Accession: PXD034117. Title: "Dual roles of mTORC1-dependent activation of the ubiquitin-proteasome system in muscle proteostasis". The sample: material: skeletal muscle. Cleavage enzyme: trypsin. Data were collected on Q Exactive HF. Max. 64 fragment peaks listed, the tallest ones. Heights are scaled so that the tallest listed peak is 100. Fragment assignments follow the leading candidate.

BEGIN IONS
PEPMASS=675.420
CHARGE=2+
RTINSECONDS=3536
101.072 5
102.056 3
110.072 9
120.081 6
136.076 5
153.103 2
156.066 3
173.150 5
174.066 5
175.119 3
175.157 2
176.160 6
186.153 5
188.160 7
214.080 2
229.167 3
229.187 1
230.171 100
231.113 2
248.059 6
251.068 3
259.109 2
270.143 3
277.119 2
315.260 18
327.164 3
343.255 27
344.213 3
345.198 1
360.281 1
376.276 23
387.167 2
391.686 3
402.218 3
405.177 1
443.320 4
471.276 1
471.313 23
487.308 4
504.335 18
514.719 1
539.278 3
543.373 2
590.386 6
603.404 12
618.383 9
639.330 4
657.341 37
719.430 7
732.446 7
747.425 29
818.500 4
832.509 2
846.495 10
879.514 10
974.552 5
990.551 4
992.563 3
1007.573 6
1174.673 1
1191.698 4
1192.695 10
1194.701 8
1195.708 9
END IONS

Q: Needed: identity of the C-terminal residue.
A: It is lysine (K).

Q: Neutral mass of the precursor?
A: Taking the proton mass 1.00728 off the m/z and then multiplying by 2 gives 1348.825 Da.

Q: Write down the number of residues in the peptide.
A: Peptide length = 7 residues.

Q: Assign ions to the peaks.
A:
376.276 y1
504.335 y2
603.404 y3
732.446 y4
879.514 y5
1007.573 y6
343.255 b1
471.313 b2
618.383 b3
747.425 b4
846.495 b5
974.552 b6
487.308 y2-NH3
990.551 y6-NH3
315.260 a1
443.320 a2
590.386 a3
719.430 a4
818.500 a5
259.109 internal FE-H2O
277.119 internal FE
387.167 internal QFE-H2O
405.177 internal QFE
101.072 immonium Q
102.056 immonium E
120.081 immonium F
230.171 tag ion

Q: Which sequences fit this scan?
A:
#1 (tmt)-LQFEVQK(tmt) (confidence 90%)